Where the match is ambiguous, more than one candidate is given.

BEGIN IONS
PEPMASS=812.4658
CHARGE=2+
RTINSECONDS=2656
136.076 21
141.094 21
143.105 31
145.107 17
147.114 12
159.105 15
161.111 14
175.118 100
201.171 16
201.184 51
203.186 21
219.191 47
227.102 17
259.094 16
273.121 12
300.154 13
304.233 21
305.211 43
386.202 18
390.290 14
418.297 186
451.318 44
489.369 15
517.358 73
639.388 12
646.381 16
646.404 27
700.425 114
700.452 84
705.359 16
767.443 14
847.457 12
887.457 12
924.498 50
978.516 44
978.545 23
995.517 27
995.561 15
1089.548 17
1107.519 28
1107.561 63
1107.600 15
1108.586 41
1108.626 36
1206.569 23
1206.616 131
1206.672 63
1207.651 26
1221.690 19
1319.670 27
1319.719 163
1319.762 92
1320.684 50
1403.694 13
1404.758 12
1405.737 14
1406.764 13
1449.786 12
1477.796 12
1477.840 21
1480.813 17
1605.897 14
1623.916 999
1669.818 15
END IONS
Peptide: [+304.2054]-LVEYDALLLDR (confidence 0.99)
Modifications: an iTRAQ 8-plex tag on the N-terminus | Formula: C67[13C]7H122N17[15N]O22 | Mass error: -1.0 ppm | Explained intensity: 63% | Bond coverage: 8 of 10 | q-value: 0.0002 | Neutral mass: 1622.917 Da | Order taken from the database: Y4-D5, L9-D10
Interpreted peaks:
* 175.118 = y1
* 700.425 = y6
* 978.516 = y8
* 1107.561 = y9
* 1206.616 = y10
* 418.297 = b1
* 517.358 = b2
* 646.404 = b3
* 924.498 = b5
* 995.517 = b6
* 1108.626 = b7
* 1221.690 = b8
* 1449.786 = b10
* 273.121 = y2-NH3
* 386.202 = y3-NH3
* 1089.548 = y9-H2O
* 390.290 = a1
* 489.369 = a2
* 1623.916 = parent
* 300.154 = int DAL
* 136.076 = imm(Y)
* 305.211 = intact tag

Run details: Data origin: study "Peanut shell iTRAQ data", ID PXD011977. Organism: Arachis hypogaea. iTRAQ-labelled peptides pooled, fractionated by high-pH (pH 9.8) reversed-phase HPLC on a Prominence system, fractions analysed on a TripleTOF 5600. Conditions of this sample: run type: fraction series; material: shell; extract: high-pH reversed-phase peptide fraction; itraq channels: mixed treatment conditions. The enzyme used for digestion was trypsin. Analysis was carried out on TripleTOF 5600.